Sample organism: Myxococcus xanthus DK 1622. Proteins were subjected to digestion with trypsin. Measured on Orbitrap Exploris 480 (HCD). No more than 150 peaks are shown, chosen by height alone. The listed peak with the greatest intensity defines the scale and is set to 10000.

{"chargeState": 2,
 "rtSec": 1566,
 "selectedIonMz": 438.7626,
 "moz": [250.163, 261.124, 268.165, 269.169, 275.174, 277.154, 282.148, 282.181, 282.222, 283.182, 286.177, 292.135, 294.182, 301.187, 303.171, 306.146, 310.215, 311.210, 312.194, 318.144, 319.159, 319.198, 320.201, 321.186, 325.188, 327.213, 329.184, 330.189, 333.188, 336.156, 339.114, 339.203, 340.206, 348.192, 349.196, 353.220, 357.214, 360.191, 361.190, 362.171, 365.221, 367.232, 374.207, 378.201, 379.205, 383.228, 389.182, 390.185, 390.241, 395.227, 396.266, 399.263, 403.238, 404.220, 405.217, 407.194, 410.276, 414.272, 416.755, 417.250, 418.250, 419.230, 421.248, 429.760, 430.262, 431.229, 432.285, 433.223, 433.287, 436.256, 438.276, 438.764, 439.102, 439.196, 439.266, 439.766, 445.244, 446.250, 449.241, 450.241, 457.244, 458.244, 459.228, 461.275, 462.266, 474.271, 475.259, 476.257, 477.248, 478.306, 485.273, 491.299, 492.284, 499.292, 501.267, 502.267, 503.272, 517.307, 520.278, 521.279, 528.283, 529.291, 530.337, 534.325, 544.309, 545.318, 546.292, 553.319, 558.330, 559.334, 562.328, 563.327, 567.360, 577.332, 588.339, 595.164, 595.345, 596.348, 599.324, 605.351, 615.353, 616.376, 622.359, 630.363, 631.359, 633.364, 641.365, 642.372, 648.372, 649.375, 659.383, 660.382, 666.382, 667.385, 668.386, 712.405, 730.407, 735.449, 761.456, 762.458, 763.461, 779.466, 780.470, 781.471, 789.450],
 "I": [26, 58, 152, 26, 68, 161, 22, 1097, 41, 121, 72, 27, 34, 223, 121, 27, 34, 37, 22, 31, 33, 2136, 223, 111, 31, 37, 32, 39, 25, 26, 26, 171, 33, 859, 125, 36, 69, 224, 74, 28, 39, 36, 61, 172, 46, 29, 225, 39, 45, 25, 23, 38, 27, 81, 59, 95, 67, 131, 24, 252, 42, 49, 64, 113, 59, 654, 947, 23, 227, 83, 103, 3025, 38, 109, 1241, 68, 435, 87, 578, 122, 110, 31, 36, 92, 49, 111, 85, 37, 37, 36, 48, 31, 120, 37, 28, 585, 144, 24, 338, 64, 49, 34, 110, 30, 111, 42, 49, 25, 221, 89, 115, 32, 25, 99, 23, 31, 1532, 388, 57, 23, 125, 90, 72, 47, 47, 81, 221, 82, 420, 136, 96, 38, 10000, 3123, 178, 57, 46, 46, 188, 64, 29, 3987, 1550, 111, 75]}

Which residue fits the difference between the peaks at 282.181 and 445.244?
A residue mass of 163.063, that of tyrosine (Y), matches the observed gap of 163.063.

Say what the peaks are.
  268.165 int. LTA-H2O
  269.169 int. LTA-H2O isotope
  277.154 int. YL
  282.181 b3
  283.182 b3 isotope
  286.177 int. LTA
  301.187 y3-H2O
  319.198 y3
  320.201 y3 isotope
  348.192 int. IAY
  349.196 int. IAY isotope
  360.191 int. YLT-H2O
  378.201 int. YLT
  379.205 int. YLT isotope
  390.241 y7++
  414.272 y4-H2O
  417.250 a4
  418.250 a4 isotope
  429.760 precursor-H2O++
  430.262 precursor-H2O++ isotope
  432.285 y4
  433.287 y4 isotope
  438.764 precursor++
  439.266 precursor++ isotope
  439.766 precursor++ 2nd isotope
  445.244 b4
  446.250 b4 isotope
  449.241 int. AYLT
  450.241 int. AYLT isotope
  461.275 int. IAYL
  530.337 a5
  558.330 b5
  559.334 b5 isotope
  577.332 y5-H2O
  595.345 y5
  596.348 y5 isotope
  641.365 b6-H2O
  642.372 b6-H2O isotope
  648.372 y6-H2O
  649.375 y6-H2O isotope
  659.383 b6
  660.382 b6 isotope
  666.382 y6
  667.385 y6 isotope
  668.386 y6 2nd isotope
  712.405 b7-H2O
  730.407 b7
  761.456 y7-H2O
  762.458 y7-H2O isotope
  763.461 y7-H2O 2nd isotope
  779.466 y7
  780.470 y7 isotope
  781.471 y7 2nd isotope

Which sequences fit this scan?
1. PIAYLTAK: almost certain, 99%

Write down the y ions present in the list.
y3, y4, y5, y6 and y7.